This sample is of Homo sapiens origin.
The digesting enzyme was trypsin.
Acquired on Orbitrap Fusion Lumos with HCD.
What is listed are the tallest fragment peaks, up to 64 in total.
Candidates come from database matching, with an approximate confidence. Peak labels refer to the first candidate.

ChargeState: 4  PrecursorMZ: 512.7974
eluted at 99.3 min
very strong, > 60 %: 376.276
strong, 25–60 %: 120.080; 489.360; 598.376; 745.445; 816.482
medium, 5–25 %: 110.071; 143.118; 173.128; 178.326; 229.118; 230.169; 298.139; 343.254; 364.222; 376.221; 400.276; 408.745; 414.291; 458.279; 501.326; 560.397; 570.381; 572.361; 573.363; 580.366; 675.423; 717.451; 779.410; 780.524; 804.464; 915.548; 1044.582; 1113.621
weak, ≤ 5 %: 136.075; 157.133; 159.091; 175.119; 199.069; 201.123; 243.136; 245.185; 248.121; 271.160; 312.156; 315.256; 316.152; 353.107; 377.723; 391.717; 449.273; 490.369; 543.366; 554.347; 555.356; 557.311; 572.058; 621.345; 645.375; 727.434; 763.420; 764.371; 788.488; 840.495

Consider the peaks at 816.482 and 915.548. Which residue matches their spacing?
The distance between the peaks is 99.066, which fits the residue mass of valine (V), 99.068.

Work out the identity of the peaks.
376.276 y1 +K(+229.16)
489.360 y2 +L
245.185 y2^2+
560.397 y3 +A
675.423 y4 +D
804.464 y5 +E
343.254 b1 +(+229.16)-I
414.291 b2 +A
598.376 b4 +PS
745.445 b5 +F
816.482 b6 +A
915.548 b7 +V
543.366 y3-NH3
580.366 b4-H2O
727.434 b5-H2O
1113.621 b9-H2O
315.256 a1
570.381 a4
717.451 a5
788.488 a6
173.128 internal SI-CO
201.123 internal SI
229.118 internal VE
243.136 internal IE
298.139 internal VES-H2O
316.152 internal VES
120.080 imm F
230.169 cleaved tag

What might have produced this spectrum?
(+229.16)-IAPSFAVESIEDALK(+229.16)
Probability correct: 99%

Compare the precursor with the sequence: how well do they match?
Theory gives m/z 512.7975; the error is then -0.1 ppm.

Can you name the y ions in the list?
y1, y2, y3, y4 and y5.

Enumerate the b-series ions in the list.
b1, b2, b4, b5, b6 and b7.

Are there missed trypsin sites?
Zero missed sites.